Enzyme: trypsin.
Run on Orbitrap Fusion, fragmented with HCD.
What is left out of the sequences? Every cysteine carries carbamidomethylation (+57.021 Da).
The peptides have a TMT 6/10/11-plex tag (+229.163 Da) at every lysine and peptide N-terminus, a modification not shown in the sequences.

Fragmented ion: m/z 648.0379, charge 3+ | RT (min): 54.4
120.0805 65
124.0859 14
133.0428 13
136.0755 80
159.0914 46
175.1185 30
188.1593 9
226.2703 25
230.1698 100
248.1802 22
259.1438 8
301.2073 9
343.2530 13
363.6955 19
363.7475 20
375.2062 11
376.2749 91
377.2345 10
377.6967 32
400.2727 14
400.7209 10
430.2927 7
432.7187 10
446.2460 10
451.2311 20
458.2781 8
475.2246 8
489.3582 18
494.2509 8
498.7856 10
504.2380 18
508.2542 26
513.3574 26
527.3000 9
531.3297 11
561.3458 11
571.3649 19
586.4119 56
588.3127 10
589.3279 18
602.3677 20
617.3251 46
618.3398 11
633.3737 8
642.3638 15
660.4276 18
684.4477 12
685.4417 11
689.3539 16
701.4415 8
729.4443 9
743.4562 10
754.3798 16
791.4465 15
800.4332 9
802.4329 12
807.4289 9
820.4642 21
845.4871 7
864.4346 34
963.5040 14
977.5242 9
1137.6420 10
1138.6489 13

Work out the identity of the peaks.
y1 +K	376.27
y2 +L	489.36
y3 +P	586.41
y4 +D	701.44
b2 +CN	504.24
b3 +I	617.33
b4 +H	754.38
b4^2	377.70
b5^2 +F	451.23
b6^2 +N	508.25
a3	589.33
parent-NH3^3	642.36
Imm-F	120.08
Imm-C(cam)	133.04
cleaved tag	230.17

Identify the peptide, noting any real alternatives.
CNIHFNLLDPLK - high

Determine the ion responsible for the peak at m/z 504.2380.
The signal at m/z 504.2380 is annotated b2: the first 2 residues (CN), charge 1+.